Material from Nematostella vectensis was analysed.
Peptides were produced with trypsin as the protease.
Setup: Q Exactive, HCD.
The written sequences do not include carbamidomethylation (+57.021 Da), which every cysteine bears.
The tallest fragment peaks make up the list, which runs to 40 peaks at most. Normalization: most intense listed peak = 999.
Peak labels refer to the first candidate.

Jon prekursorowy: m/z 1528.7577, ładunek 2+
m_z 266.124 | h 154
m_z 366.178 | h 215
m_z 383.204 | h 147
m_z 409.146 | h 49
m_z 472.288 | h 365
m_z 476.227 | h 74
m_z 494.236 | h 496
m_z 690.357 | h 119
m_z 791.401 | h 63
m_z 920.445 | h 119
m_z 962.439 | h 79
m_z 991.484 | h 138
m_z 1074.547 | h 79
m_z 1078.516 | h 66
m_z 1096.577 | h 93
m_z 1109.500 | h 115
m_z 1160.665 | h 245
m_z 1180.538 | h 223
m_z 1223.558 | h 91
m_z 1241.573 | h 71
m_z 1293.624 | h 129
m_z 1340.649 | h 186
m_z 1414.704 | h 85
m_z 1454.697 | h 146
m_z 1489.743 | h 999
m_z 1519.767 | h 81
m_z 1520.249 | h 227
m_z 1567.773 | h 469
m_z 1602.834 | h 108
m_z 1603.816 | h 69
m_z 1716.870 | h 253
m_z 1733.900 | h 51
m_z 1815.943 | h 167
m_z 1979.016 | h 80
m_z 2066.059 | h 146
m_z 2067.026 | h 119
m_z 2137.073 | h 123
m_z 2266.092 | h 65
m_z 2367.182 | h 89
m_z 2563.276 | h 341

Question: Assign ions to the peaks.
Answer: y4 = 472.288, y8 = 962.439, y9 +F = 1109.500, y10 +A = 1180.538, y11 +I = 1293.624, y13 +PV = 1489.743, y14 +I = 1602.834, y15 +N = 1716.870, y16 +V = 1815.943, y17 +Y = 1979.016, y18 +S = 2066.059, y19 +A = 2137.073, y20 +E = 2266.092, y21 +T = 2367.182, y23 +PV = 2563.276, y25^2 +HQ = 1414.704, b3 +IDH = 366.178, b4 +Q = 494.236, b6 +PV = 690.357, b7 +T = 791.401, b8 +E = 920.445, b9 +A = 991.484, b10 +S = 1078.516, b11 +Y = 1241.573, b12 +V = 1340.649, b13 +N = 1454.697, b14 +I = 1567.773, b4-18 = 476.227, b11-18 = 1223.558, precursor-18^2 = 1519.767, precursor-17^2 = 1520.249, int HQ = 266.124

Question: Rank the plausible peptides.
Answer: IDHQPVTEASYVNIPVIAFCNTDSPLR - 0.99

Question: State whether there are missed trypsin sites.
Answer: None were missed.

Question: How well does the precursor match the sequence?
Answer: m/z calculated: 1528.7609. Resulting error: -2.1 ppm.

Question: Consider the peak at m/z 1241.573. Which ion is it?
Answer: m/z 1241.573, ion b11, the first 11 residues (IDHQPVTEASY), charge 1+.